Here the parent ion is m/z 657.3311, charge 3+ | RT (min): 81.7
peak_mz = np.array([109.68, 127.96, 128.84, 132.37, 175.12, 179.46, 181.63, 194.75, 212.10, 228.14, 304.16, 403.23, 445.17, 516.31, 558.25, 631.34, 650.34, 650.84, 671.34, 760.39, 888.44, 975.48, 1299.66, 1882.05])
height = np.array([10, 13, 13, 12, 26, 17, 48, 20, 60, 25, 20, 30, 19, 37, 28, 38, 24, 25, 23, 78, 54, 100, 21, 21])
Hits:
#1 INNSEIPNLSQEDIVER 99%
Modified residues: none; Elemental formula: C82H136N24O32; Monoisotopic mass: 1968.9752 Da; Precursor error: -1.9 ppm; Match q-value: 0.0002; From protein: Coatomer subunit epsilon-1 (At1g30630, Q9SA78); Organism: Arabidopsis thaliana; Neutral mass: 1968.971 Da; Residues the ladder does not order: I1-N2, N3-E5, P7-L9
Peak identities: y8 at 975.48 | y6 at 760.39 | int PN at 212.10 | y7 at 888.44 | y5 at 631.34 | y4 at 516.31 | y3 at 403.23 | b5 at 558.25 | y1 at 175.12 | b2 at 228.14 | y11++ iso1 at 650.84 | y11++ at 650.34 | b6 at 671.34 | y11 at 1299.66 | y2 at 304.16 | int NNSE at 445.17

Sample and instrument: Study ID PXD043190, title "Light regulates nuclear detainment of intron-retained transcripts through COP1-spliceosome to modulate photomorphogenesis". The sample analysed here came from Arabidopsis thaliana. Sample details: genotype: DCS2 overexpression (YFP tag); treatment: immunoprecipitation bait DCS2 (YFP tag). Digested with trypsin. Acquisition details: instrument Orbitrap Fusion, fragmentation HCD.